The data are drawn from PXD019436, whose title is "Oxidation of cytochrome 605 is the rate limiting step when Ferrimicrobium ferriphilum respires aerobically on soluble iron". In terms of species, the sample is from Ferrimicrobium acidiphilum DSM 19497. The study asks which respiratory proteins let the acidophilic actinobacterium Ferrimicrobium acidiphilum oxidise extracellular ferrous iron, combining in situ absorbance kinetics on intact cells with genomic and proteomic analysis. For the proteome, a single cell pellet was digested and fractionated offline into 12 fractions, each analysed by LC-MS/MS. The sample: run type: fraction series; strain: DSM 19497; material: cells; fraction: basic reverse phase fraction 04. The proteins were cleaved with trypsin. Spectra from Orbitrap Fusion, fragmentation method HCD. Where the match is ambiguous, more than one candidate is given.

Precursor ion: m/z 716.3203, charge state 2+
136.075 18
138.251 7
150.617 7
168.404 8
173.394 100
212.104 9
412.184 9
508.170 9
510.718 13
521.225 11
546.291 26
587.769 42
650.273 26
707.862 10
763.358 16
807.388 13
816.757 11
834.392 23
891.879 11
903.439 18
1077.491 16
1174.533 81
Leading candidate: EQPNEALEC[Carbamidomethyl]WR [very strong]
Modifications: carbamidomethylation on C9
Calculated monoisotopic mass: 1430.6249 Da
Precursor error: +0.8 ppm
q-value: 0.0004
Protein: FeS cluster assembly protein SufD (sufD, A0A0D8FYZ7)
Protein's organism: Ferrimicrobium acidiphilum
Neutral mass: 1430.626 Da
Peptide ends: one end was not made by the enzyme
Annotation:
| m/z | ion |
|---|---|
| 212.104 | int. PN |
| 412.184 | int. PNEA |
| 521.225 | y3 |
| 587.769 | y9^2 |
| 650.273 | y4 |
| 763.358 | y5 |
| 834.392 | y6 |
| 1077.491 | y8 |
| 1174.533 | y9 |